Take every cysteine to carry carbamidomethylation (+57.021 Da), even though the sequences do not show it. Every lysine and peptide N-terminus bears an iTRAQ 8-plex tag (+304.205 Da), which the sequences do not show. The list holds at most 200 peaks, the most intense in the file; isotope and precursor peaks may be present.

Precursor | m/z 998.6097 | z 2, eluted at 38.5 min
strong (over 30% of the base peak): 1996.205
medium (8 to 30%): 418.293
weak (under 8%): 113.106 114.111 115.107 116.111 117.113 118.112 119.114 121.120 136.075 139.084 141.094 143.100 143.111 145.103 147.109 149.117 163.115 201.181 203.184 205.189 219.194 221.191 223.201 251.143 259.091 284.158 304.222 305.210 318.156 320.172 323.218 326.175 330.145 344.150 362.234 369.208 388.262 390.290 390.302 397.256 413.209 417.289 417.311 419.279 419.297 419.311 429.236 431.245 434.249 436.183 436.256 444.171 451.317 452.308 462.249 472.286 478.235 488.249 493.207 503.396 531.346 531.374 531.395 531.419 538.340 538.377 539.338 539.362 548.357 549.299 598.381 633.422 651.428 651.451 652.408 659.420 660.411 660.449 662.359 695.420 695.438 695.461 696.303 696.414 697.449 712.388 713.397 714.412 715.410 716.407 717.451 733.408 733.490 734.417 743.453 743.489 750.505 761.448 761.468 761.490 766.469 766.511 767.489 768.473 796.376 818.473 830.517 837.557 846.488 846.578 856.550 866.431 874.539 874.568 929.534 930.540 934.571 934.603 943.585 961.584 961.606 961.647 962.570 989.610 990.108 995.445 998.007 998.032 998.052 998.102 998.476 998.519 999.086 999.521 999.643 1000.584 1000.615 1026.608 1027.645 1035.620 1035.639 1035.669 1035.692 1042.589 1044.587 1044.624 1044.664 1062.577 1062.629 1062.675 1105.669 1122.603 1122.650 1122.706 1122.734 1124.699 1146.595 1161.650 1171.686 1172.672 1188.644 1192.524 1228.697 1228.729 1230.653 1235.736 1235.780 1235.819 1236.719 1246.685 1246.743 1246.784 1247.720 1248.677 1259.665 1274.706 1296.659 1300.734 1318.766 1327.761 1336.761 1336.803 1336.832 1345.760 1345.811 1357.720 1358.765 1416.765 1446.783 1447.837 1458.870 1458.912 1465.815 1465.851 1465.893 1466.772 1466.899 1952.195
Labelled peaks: 451.317 = y1 +K, 538.340 = y2 +S, 651.428 = y3 +L, 750.505 = y4 +V, 934.603 = y6 +PS, 1035.639 = y7 +T, 1122.650 = y8 +S, 1235.736 = y9 +L, 1336.803 = y10 +T, 1465.851 = y11 +E, 733.408 = y11++, 418.293 = b1 +L, 531.374 = b2 +I, 660.411 = b3 +E, 761.468 = b4 +T, 874.568 = b5 +L, 961.584 = b6 +S, 1062.629 = b7 +T, 1345.760 = b10 +PSV, 1458.870 = b11 +L, 633.422 = y3-H2O, 1318.766 = y10-H2O, 1447.837 = y11-H2O, 743.453 = b4-H2O, 856.550 = b5-H2O, 943.585 = b6-H2O, 1044.624 = b7-H2O, 1228.697 = b9-H2O, 1327.761 = b10-H2O, 390.302 = a1, 989.610 = p-H2O++, 1996.205 = p, 284.158 = internal PSV, 305.210 = tag ion, 113.106 = reporter, 114.111 = reporter, 115.107 = reporter, 116.111 = reporter, 117.113 = reporter, 118.112 = reporter, 119.114 = reporter, 121.120 = reporter, 419.297 = b1 isotope, 539.338 = y2 isotope, 990.108 = p-H2O++ isotope
Peptide call: LIETLSTPSVLSK [confident, 99%]
Modified residues: only the fixed ones
Calculated monoisotopic mass: 1995.2077 Da
Precursor mass error: -1.4 ppm
Share of listed intensity explained: 59%
Observed mass: 1995.205 Da
Stretches of unproven order: P8-S9

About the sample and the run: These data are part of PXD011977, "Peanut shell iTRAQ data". The sample is from Arachis hypogaea. Conditions of this sample: run type: fraction series; material: shell; extract: high-pH reversed-phase peptide fraction; itraq channels: mixed treatment conditions. Digestion enzyme: trypsin. Which instrument? TripleTOF 5600.